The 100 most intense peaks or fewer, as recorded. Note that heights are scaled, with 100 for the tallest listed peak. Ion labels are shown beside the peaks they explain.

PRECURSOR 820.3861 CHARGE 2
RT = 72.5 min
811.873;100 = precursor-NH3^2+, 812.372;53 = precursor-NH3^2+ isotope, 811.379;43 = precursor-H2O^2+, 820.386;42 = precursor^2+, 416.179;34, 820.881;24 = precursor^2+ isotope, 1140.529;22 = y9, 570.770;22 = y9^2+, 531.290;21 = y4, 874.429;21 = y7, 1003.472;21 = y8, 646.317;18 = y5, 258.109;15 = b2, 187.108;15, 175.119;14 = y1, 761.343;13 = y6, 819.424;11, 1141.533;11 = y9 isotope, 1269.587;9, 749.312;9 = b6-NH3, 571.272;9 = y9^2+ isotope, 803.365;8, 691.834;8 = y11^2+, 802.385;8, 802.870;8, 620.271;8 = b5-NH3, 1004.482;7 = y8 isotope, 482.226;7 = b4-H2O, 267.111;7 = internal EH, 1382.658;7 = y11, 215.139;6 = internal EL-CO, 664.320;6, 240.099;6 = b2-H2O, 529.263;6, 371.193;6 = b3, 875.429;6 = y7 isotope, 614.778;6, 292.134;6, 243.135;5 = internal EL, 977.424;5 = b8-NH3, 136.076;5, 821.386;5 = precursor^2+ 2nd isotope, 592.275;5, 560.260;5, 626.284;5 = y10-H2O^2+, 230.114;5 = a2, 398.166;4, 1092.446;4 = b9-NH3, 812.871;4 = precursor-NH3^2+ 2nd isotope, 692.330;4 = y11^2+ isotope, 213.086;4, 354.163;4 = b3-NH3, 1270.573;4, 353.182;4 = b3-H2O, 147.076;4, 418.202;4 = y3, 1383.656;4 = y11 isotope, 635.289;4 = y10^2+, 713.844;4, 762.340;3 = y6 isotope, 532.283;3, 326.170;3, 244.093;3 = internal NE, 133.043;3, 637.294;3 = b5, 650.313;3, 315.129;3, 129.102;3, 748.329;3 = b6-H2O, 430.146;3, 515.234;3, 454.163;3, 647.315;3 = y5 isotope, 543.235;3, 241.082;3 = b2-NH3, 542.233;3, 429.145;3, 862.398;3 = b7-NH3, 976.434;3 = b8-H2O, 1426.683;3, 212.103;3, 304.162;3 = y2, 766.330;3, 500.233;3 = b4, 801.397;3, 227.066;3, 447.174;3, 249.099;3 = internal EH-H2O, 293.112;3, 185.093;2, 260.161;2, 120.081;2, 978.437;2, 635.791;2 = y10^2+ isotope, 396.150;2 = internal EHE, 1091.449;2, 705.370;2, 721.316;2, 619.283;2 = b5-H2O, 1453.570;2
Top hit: QELEHELDDLNER
Est. probability: 0.99
Other candidates: none
Chemical formula: C67H106N20O28
Calculated mass: 1638.7485 Da
Explained intensity: 73%
Cleavages seen: 11 of 12
Protein match: Myosin motor domain-containing protein (NEMVEDRAFT_v1g60683, A7RUF8)
Species: Nematostella vectensis
Observed mass: 1638.758 Da
Residues whose order the peaks leave open: Q1-E2

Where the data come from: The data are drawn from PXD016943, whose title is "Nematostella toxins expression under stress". Derived from Nematostella vectensis. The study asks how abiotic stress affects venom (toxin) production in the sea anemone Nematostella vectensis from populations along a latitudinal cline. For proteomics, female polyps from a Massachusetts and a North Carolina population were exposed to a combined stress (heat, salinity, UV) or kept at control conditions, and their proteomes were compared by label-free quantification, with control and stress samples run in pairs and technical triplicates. Recorded for this sample: material: whole polyps (3 females pooled); strain: North Carolina population; treatment: control (20 °C, normal conditions). Enzymatic digestion was performed using trypsin. Fragmentation was carried out by HCD, with Q Exactive as the instrument.